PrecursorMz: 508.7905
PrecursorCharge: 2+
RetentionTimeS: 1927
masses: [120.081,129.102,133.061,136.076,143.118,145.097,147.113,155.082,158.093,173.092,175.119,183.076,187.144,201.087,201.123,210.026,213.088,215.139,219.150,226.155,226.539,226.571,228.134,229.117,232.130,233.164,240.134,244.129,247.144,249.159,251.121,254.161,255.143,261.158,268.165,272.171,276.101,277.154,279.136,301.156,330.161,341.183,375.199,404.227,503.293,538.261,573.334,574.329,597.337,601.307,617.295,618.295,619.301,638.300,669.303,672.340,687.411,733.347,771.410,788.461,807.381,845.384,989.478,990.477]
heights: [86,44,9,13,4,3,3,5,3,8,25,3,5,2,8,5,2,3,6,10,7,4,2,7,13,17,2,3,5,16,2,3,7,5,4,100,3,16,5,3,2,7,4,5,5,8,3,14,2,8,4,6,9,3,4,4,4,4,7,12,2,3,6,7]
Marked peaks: y1-NH3 (158.093); y1 (175.119); a2 (201.123); b2 (229.117); b3 (330.161); y4 (404.227); y5 (503.293); y6 (574.329); y7 (687.411); y8 (788.461)
Peptide candidates: {"VETIAVGATR": 0.90}
Bond coverage: 6 of 9
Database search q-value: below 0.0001
From protein: Subtilisin-like serine protease (Ferpe_1165, H9UCM0)
Protein's organism: Fervidobacterium pennivorans
Precursor neutral mass: 1015.566 Da
Order not fixed by the main ion series: V1-E2, G7-T9

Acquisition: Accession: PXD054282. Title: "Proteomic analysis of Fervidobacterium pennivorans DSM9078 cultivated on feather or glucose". The sample was obtained from Fervidobacterium pennivorans DSM 9078. Digestion of the proteins employed trypsin. Spectrometer: Orbitrap Exploris 480.